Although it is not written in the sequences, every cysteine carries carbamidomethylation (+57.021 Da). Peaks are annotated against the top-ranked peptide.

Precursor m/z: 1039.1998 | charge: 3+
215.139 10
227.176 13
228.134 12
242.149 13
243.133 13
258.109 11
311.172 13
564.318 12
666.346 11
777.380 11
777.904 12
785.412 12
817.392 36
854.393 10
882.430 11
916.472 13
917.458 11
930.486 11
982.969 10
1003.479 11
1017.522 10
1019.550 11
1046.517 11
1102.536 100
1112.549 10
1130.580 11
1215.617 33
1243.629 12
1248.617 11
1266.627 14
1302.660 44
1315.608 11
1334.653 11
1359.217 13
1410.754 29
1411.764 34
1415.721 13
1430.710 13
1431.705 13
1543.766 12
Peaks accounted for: 785.412 -> b8; 916.472 -> y8; 1102.536 -> y10; 1215.617 -> y11; 1302.660 -> y12; 1430.710 -> y13; 1431.705 -> y13 isotope
Possible identities: {"AIAQSQSVQESLESLLQSIGEVEQNLEGK at M+1": "probable, 90%"}
PTMs: none; Theoretical neutral mass: 3113.5728 Da; Share of listed intensity explained: 34%; Backbone bonds with an ion: 6 of 28; From protein: Microtubule-actin cross-linking factor 1, isoforms 1/2/3/4/5 (MACF1, Q9UPN3); Position in protein: 4110-4138; Taxon: Homo sapiens; Residues whose order the peaks leave open: A1-V8, Q9-L16, G20-E21, V22-K29

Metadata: Sample: Homo sapiens. Recorded for this sample: material: lung tissue; clinical group: lung adenocarcinoma tumor; method: nanoLC-MS/MS, Q Exactive Plus, data-dependent, label-free. Digestion protease: trypsin. MS/MS fragmentation: HCD.